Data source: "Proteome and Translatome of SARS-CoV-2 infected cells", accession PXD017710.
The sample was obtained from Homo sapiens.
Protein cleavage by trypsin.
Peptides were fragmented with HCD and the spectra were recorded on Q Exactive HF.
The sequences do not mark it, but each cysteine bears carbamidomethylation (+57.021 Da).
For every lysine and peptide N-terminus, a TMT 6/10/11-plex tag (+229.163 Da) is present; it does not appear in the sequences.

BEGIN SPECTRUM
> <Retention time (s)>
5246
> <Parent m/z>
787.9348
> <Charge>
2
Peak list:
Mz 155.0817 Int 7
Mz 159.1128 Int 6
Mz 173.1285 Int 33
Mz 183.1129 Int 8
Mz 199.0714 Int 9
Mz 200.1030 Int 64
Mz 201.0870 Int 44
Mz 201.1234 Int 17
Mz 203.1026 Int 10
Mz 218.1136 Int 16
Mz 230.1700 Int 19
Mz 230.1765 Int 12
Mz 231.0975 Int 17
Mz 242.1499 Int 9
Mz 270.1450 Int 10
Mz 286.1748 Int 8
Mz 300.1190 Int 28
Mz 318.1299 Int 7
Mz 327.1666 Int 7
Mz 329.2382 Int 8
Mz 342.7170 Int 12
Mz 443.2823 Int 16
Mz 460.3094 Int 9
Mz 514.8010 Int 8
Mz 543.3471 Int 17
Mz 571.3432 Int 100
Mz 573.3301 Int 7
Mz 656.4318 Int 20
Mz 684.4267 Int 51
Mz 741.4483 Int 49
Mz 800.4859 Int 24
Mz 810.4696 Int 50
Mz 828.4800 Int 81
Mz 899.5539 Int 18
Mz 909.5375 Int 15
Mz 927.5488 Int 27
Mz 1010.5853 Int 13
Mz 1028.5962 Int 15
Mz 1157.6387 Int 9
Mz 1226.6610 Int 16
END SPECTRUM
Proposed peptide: VNQIGSVTESLQA
Certainty: leaning, 75%
Next best: VNQIGSVTESIQA - doubtful, 25%
These differ only by I and L, which have the same mass.
Observed mass: 1573.855 Da
Fragment ions, assuming the first: 173.13 VT-CO internal, 183.11 VT-H2O internal, 200.10 y2-H2O, 201.09 y2-NH3, 201.12 VT internal, 203.10 TE-CO internal, 218.11 y2, 230.17 cleaved tag, 231.10 TE internal, 242.15 QI internal, 300.12 TES-H2O internal, 318.13 TES internal, 329.24 b1, 443.28 b2, 543.35 a3, 571.34 b3, 656.43 a4, 684.43 b4, 741.45 b5, 800.49 a6, 810.47 b6-H2O, 828.48 b6, 899.55 a7, 909.54 b7-H2O, 927.55 b7, 1010.59 b8-H2O, 1028.60 b8, 1157.64 b9, 1226.66 b10-H2O